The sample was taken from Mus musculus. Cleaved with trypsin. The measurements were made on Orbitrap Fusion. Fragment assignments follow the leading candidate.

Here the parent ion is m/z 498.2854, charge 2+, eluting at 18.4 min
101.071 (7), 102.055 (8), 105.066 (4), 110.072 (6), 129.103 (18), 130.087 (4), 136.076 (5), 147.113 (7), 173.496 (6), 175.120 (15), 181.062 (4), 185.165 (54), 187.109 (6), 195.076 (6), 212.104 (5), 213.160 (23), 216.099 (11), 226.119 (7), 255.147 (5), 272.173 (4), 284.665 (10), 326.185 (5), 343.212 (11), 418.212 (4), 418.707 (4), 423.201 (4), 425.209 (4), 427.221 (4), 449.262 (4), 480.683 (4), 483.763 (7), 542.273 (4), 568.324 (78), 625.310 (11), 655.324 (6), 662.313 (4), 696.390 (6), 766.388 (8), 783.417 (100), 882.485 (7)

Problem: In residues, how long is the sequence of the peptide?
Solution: Number of residues: 9.

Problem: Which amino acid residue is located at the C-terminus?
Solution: Arginine (R).

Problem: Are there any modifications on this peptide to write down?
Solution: The answer is no.

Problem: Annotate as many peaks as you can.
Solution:
mz,ion
175.120,y1
343.212,y3
568.324,y5
284.665,y5²⁺
696.390,y6
783.417,y7
882.485,y8
213.160,b2
326.185,y3-NH3
766.388,y7-NH3
185.165,a2
187.109,internal-VS
216.099,internal-SQ
226.119,internal-QP
101.071,immonium Q

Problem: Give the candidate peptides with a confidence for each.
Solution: IVSQPQPAR
Assignment confidence: 98%

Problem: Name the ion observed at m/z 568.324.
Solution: m/z 568.324: y5, the last 5 residues (PQPAR), charge 1+.

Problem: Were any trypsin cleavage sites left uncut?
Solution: None were missed.

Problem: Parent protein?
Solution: Cell division cycle and apoptosis regulator protein 1 (Ccar1, Q8CH18), residues 282 to 290.

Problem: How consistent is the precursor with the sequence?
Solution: With a calculated m/z of 498.2853, the error comes to +0.3 ppm.